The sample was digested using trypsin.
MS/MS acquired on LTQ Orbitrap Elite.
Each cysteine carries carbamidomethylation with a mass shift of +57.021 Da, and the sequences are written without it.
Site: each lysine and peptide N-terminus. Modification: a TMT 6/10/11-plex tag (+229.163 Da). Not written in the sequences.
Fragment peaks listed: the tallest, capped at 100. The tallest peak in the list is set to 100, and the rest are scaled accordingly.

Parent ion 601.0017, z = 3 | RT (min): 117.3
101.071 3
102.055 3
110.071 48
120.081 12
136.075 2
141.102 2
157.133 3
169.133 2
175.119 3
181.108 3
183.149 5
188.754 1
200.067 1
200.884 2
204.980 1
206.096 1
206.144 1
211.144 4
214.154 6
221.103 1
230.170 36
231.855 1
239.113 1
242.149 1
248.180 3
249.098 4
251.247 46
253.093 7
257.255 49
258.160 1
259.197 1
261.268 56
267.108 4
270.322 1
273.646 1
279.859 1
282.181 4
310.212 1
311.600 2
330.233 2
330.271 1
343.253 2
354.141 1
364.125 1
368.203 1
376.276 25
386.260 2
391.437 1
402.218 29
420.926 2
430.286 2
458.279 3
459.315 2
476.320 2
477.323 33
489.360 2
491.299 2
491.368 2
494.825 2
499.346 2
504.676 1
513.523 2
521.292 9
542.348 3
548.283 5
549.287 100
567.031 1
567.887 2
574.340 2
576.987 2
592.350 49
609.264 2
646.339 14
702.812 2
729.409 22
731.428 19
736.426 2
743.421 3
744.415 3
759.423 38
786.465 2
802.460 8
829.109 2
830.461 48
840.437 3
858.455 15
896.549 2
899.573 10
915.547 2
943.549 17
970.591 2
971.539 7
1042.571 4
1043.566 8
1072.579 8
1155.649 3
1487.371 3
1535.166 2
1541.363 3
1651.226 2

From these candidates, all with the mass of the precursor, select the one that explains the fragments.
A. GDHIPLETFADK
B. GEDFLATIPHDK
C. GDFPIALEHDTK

C = GDFPIALEHDTK. Matched b and y ions stand at 3 for A, 2 for B and 15 for C.

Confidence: 0.99
Fragment assignments: 102.055 imm E, 110.071 imm H, 120.081 imm F, 183.149 internal PI-CO, 211.144 internal PI, 230.170 intact tag, 239.113 internal EH-CO, 249.098 internal EH-H2O, 253.093 internal HD, 259.197 a1+, 267.108 internal EH, 282.181 internal PIA, 354.141 internal HDT, 376.276 y1+, 402.218 b2+, 459.315 y2-H2O+, 477.323 y2+, 521.292 a3+, 549.287 b3+, 574.340 y3-H2O+, 592.350 y3+, 646.339 b4+, 729.409 y4+, 731.428 a5+, 759.423 b5+, 802.460 a6+, 830.461 b6+, 840.437 y5-H2O+, 858.455 y5+, 915.547 a7+, 943.549 b7+, 971.539 y6+, 1042.571 y7+, 1072.579 b8+, 1155.649 y8+